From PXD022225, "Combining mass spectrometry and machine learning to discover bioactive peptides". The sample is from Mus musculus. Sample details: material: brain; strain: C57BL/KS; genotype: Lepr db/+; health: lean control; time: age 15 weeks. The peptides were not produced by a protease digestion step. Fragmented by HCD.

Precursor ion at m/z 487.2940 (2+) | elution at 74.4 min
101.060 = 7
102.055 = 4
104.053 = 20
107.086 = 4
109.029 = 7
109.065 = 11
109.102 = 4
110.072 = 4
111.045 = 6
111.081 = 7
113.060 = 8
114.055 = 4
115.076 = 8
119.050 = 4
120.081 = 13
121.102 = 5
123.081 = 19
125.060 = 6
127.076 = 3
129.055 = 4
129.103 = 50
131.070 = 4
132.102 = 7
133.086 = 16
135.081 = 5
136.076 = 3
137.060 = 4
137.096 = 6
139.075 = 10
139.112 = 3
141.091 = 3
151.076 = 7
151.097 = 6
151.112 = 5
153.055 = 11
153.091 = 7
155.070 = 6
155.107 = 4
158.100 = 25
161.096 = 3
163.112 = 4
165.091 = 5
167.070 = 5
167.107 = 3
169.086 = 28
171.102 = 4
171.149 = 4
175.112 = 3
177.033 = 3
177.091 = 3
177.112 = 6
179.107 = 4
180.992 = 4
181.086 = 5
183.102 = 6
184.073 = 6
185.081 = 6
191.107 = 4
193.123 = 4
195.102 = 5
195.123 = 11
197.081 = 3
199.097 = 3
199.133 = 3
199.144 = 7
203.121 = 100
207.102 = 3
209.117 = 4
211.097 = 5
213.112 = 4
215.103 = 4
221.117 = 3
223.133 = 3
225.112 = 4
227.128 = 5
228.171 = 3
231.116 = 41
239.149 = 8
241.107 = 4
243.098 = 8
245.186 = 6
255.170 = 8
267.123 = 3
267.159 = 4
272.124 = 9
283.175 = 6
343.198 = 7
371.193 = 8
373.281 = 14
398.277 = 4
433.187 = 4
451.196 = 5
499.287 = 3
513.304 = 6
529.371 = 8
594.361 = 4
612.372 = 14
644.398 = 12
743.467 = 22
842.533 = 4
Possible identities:
1. MVVDGVKLL, probability 99%
Molecular formula: C44H80N10O12S
Theoretical neutral mass: 972.5678 Da
Cleavages seen: 7 of 8
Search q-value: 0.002
Observed mass: 972.573 Da
Annotation: y(1) (132.10) | y(2) (245.19) | y(3) (373.28) | y(5) (529.37) | y(6) (644.40) | y(7) (743.47) | y(8) (842.53) | b(2) (231.12) | a(2) (203.12) | internal-VDG (272.12) | internal-VVDG (371.19) | internal-GVKL (398.28) | imm(M) (104.05)